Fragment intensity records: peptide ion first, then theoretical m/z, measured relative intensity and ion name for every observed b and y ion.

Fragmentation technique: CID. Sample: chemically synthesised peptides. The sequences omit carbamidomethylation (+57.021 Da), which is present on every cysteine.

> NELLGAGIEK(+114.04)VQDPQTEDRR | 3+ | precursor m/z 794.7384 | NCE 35
244.093 4 b2
331.220 3 y2
338.672 2 y5++
357.177 19 b3
446.247 1 y3
451.228 18 y7++
470.261 6 b4
508.741 3 y8++
570.306 1 b10++
572.771 4 y9++
598.320 5 b6
619.841 2 b11++
622.305 4 y10++
655.341 2 b7
676.337 4 y5
683.870 1 b12++
741.383 5 b13++
743.374 3 y11++
768.425 7 b8
807.895 4 y12++
864.437 4 y13++
892.948 16 y14++
901.449 8 y7
928.466 12 y15++
956.977 100 y16++
1013.519 54 y17++
1026.498 2 b18++
1070.061 25 y18++
1139.605 2 b10
1238.674 3 b11
1481.759 2 b13

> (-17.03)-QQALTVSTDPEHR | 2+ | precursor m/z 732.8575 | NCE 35
240.098 7 b2
311.135 26 b3
312.178 13 y2
421.194 2 y7++
424.219 10 b4
470.728 1 y8++
521.252 10 y9++
525.267 23 b5
538.273 85 y4
577.794 4 y10++
613.312 5 y11++
624.335 5 b6
653.300 13 y5
711.367 5 b7
754.348 15 y6
841.380 100 y7
940.448 37 y8
1024.495 1 b10
1041.496 32 y9
1154.580 1 y10
1290.596 5 b12

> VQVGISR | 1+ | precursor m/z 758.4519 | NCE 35
228.134 60 b2
262.151 18 y2
327.203 34 b3
375.235 14 y3
384.224 84 b4
432.257 42 y4
497.308 100 b5
531.325 84 y5
584.340 36 b6
659.383 20 y6

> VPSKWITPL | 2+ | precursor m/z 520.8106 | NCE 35
197.128 5 b2
229.155 49 y2
330.202 15 y3
412.255 2 b4
455.263 8 b8++
471.276 100 y8++
598.335 2 b5
629.366 1 y5
711.419 15 b6
757.461 1 y6
812.466 54 b7
844.493 14 y7
909.519 8 b8
941.545 5 y8